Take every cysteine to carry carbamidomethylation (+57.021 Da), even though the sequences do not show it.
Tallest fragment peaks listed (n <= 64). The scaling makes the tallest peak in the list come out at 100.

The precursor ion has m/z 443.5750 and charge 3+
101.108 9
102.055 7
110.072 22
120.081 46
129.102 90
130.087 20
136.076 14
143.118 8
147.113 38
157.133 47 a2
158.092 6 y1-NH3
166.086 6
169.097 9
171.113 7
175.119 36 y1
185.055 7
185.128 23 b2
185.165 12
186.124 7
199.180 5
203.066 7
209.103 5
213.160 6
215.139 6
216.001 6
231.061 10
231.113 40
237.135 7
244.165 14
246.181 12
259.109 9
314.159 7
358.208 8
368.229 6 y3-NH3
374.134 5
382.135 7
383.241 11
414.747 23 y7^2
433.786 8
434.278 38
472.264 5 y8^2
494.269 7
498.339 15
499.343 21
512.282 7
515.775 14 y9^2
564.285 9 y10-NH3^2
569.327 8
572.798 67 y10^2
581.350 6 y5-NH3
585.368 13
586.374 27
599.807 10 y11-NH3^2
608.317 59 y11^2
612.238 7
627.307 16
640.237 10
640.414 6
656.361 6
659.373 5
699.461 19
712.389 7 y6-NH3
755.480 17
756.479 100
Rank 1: LANSDVMGRPIR, probability 0.99
PTMs: none | Monoisotopic mass: 1327.7031 Da | Backbone bonds with an ion: 6 of 11 | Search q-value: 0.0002 | Protein's organism: Ectocarpus siliculosus | Measured neutral mass: 1327.703 Da | Order not shown by the fragments: V6-I11

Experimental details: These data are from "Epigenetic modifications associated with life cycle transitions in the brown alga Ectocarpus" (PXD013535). Biological source: Ectocarpus siliculosus. The sample: strain: Ec32; material: histones from isolated nuclei; extract: acid-extracted histones, SDS-PAGE gel band, protease digest. Digestion enzyme: trypsin. Peptides were fragmented with HCD and the spectra were recorded on Q Exactive HF-X.